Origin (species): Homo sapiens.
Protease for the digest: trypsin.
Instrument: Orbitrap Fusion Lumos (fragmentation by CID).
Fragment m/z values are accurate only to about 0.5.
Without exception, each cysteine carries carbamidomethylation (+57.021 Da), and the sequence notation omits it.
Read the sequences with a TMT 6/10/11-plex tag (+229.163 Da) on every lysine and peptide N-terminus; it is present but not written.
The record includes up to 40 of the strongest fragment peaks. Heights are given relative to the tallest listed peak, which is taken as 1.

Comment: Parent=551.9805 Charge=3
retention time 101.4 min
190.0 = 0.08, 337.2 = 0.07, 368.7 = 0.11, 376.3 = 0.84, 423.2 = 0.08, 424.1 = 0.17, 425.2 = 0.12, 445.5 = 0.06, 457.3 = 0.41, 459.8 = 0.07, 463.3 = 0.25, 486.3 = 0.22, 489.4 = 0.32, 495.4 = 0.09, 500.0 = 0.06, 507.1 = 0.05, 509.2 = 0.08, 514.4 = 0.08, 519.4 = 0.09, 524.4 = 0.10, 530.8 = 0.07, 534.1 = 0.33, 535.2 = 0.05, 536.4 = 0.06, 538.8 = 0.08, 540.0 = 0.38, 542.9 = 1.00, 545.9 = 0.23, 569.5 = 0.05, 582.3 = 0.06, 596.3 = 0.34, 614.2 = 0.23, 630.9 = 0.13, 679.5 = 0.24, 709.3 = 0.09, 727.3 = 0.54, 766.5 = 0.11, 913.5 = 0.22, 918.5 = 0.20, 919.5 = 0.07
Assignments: 376.3 y1+, 596.3 b8++, 463.3 y2+, 545.9 prec-H2O+++, 918.5 b6+, 630.9 b9-H2O++, 368.7 y4++, 459.8 b6++, 919.5 b6+ 13C, 500.0 y6++, 445.5 y2-H2O+, 569.5 b3+
Leading candidate: LLLSDM(ox)WSSK
Chance of being right: 0.98
PTMs: oxidation on M6 | Error: -1.0 ppm | Share of listed intensity explained: 31% | Bond coverage: 5 of 9 | Organism: Homo sapiens | Residues whose order the peaks leave open: L1-L3, D5-M6, W7-S8